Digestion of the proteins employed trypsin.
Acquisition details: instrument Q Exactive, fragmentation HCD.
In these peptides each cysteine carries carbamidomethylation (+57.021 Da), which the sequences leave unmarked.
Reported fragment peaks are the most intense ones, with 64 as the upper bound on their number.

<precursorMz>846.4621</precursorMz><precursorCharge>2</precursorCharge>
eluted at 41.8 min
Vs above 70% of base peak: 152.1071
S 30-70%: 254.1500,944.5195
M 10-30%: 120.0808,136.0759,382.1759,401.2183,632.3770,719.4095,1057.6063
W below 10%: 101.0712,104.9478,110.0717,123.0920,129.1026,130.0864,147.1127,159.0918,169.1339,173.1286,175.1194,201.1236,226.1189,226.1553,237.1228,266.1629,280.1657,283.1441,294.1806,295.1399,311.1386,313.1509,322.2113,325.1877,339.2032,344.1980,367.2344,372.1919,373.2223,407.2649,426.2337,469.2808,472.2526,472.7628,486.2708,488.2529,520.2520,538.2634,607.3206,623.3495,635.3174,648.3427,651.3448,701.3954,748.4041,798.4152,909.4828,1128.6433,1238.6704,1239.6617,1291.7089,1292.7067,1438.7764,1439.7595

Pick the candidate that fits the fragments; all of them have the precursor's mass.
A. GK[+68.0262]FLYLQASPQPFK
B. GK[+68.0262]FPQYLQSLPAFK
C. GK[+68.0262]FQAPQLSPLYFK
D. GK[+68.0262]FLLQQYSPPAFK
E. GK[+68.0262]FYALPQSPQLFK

Option E, GK[+68.0262]FYALPQSPQLFK.

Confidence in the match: 99%
Fragment matches: 147.1127 -> y1; 294.1806 -> y2; 407.2649 -> y3; 632.3770 -> y5; 719.4095 -> y6; 944.5195 -> y8; 472.7628 -> y8(2+); 1057.6063 -> y9; 1128.6433 -> y10; 1291.7089 -> y11; 1438.7764 -> y12; 254.1500 -> b2; 401.2183 -> b3; 635.3174 -> b5; 748.4041 -> b6; 129.1026 -> y1-H2O; 130.0864 -> y1-NH3; 701.3954 -> y6-H2O; 237.1228 -> b2-NH3; 226.1553 -> a2; 373.2223 -> a3; 607.3206 -> a5; 226.1189 -> internal-PQ; 283.1441 -> internal-FY-CO; 295.1399 -> internal-PQS-H2O; 311.1386 -> internal-FY; 313.1509 -> internal-PQS; 339.2032 -> internal-LPQ; 344.1980 -> internal-K[+68.0262]F; 382.1759 -> internal-FYA; 426.2337 -> internal-LPQS; 486.2708 -> internal-PQLF; 538.2634 -> internal-PQSPQ; 651.3448 -> internal-PQSPQL; 101.0712 -> Imm-Q; 120.0808 -> Imm-F; 136.0759 -> Imm-Y; 1292.7067 -> y11 13C